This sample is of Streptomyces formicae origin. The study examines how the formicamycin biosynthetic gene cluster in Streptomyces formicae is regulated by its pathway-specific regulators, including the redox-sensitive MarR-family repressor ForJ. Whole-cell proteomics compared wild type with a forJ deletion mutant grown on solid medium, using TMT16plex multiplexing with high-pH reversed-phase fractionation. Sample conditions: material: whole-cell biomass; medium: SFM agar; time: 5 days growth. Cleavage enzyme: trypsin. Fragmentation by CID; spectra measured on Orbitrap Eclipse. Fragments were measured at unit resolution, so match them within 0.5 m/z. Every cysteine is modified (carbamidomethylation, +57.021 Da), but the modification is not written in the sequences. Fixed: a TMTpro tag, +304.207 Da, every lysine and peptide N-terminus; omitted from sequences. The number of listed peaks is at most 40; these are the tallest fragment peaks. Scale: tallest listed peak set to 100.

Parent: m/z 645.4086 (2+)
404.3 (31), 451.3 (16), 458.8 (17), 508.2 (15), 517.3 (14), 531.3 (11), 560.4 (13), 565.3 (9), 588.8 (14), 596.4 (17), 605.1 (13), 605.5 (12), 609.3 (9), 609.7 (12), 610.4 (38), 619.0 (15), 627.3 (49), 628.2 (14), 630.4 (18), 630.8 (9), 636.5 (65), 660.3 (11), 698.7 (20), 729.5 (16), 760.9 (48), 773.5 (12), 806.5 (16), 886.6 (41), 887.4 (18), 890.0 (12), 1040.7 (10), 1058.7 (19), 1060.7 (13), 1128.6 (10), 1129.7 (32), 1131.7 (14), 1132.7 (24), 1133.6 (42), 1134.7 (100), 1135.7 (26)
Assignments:
636.5: p-H2O++
886.6: y8
404.3: b1
1058.7: b7
630.4: b3
887.4: y8 13C
729.5: b4
517.3: b2
773.5: y7
660.3: y6
1040.7: b7-H2O
Putative peptide: VLIVLSEGR [0.65]; alternatively VIIVLSEGR [0.30]
The I/L forms fit the peaks equally well.